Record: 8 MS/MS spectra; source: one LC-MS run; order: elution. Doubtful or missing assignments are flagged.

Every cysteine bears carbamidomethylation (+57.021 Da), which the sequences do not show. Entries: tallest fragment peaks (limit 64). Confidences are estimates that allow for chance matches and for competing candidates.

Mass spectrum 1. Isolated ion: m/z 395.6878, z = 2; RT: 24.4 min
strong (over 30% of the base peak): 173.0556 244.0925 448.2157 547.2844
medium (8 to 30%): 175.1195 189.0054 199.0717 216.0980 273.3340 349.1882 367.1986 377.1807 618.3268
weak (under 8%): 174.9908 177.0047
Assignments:
448.2157	y4
547.2844	y5 +V
244.0925	b2 +EN
216.0980	a2
Assignment: ENVTDRG, 0.50

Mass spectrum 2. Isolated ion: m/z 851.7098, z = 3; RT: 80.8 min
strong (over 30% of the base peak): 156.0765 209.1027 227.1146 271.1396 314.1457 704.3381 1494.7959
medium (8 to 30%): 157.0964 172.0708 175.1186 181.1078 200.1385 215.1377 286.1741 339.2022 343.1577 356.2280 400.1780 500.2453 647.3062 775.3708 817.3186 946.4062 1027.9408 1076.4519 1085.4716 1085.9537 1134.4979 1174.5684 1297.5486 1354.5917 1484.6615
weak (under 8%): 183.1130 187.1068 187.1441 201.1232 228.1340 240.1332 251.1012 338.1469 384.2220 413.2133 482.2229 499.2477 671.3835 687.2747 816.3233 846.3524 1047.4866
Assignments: none
Assignment: not identified

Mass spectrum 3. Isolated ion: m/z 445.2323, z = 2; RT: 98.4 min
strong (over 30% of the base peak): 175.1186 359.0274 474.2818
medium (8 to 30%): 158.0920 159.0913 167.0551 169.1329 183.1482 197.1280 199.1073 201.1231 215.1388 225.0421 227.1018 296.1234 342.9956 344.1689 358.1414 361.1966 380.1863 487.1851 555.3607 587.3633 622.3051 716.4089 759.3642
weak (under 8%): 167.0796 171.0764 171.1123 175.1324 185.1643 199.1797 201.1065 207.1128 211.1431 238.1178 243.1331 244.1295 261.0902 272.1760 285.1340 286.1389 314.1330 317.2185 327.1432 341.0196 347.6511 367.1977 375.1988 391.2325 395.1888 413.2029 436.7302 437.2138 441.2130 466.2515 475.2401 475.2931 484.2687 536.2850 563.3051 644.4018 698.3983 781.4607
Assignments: none
Assignment: unknown
Some peaks fit a peptide that may have been co-isolated: ESPVPIVADIHFHYR (4+, m/z 445.73): y1 175.1186, b3 314.1330, b4 413.2029, y3 475.2401, y4 622.3051, y5 759.3642

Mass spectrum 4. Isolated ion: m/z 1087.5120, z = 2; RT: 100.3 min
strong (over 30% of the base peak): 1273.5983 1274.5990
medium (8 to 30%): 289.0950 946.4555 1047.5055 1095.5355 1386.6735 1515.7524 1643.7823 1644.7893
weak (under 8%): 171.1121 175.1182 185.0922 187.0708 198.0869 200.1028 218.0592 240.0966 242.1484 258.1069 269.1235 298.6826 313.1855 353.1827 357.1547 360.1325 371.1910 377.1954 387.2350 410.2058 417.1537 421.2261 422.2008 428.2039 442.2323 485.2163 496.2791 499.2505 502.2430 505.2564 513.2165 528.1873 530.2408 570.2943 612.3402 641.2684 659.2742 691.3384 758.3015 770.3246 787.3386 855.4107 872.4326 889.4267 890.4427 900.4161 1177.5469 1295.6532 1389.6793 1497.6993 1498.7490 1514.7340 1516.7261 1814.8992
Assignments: none
Assignment: none found
Some peaks fit a peptide that may have been co-isolated: GCAAGLEQLPETGPTWQAMR (2+, m/z 1087.01): y1 175.1182, b2 218.0592, b3 289.0950, b4 360.1325, y3 377.1954, b5 417.1537, y4 505.2564, b6 530.2408, y5 691.3384, b8 787.3386, y8 946.4555, y9 1047.5055, y11 1273.5983, y13 1514.7340, y14 1643.7823

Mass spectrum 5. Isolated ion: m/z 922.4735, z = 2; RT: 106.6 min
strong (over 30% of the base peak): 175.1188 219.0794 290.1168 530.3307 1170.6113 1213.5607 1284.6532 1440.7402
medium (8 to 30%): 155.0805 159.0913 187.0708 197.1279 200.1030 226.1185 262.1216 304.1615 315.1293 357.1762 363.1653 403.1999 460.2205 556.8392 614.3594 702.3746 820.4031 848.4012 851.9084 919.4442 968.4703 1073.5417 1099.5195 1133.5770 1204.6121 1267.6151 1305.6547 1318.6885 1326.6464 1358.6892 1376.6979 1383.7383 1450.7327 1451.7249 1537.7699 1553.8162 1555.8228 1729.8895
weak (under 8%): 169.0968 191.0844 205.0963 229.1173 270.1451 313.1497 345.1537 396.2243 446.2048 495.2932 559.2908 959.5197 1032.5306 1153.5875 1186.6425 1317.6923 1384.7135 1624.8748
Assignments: none
Assignment: unidentified

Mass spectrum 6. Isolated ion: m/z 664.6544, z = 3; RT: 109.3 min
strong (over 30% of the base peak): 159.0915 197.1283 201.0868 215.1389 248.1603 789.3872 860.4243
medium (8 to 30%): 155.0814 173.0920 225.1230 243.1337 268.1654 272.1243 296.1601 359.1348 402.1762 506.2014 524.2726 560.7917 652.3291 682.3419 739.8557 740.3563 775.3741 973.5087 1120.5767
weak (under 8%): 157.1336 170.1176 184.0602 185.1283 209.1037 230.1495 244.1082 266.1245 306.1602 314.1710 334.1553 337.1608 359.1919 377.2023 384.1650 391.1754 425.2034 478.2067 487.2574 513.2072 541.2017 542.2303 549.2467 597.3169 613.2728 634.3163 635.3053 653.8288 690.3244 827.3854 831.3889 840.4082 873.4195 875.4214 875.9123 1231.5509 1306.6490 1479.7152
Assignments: none
Assignment: no confident match

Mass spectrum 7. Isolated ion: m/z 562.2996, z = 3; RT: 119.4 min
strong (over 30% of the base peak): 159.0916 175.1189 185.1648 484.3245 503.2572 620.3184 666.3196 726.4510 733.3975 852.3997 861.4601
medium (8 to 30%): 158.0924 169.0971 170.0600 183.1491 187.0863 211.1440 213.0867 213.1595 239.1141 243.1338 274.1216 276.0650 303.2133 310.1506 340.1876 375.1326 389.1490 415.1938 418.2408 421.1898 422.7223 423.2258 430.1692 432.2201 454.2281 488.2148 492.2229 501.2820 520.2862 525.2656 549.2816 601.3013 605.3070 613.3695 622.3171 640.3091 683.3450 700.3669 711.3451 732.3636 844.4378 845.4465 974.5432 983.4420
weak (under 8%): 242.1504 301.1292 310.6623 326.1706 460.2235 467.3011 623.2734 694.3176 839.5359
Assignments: none
Assignment: not identified
Some peaks fit a peptide that may have been co-isolated: THAPLPDLILEPLVR (3+, m/z 562.00): y1 175.1189, b2 239.1141, b3 310.1506, y4 484.3245, b5 520.2862, y5 613.3695, y6 726.4510, b7 732.3636, y7 839.5359, b8 845.4465

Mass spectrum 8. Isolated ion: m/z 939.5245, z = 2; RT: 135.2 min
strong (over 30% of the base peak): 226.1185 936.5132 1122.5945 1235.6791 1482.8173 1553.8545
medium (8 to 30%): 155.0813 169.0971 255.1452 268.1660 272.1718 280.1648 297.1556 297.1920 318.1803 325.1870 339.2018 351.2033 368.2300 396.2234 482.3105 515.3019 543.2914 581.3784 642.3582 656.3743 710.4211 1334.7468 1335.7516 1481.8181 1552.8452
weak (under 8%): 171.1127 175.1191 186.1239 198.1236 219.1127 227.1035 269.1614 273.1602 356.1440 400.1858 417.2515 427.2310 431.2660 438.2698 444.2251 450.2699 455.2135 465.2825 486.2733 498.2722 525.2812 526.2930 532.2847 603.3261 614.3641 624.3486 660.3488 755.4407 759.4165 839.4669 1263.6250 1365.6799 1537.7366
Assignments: none
Assignment: no reliable match
Some peaks fit a peptide that may have been co-isolated: GPAVAFVLWPEEVPLPR (2+, m/z 939.02): b2 155.0813, y1 175.1191, b3 226.1185, y2 272.1718, b4 325.1870, b5 396.2234, y4 482.3105, b6 543.2914, y5 581.3784, b7 642.3582, y6 710.4211, b8 755.4407, y7 839.4669, y8 936.5132, y9 1122.5945, y10 1235.6791, y11 1334.7468, y12 1481.8181, y13 1552.8452

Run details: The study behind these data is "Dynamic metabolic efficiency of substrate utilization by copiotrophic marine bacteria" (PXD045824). Species in the dataset: Alteromonas macleodii and Ruegeria pomeroyi DSS-3. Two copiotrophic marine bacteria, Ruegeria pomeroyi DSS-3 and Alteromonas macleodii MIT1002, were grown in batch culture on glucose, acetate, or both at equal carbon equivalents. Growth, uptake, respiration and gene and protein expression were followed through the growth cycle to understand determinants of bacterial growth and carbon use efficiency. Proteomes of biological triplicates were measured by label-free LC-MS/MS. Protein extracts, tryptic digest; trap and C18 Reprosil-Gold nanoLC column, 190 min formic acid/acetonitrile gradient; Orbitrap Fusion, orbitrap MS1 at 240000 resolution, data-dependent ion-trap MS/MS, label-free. Sample details: strain: DSS-3; material: cells; medium: acetate. Proteolysis was carried out with trypsin. The data come from Orbitrap Fusion.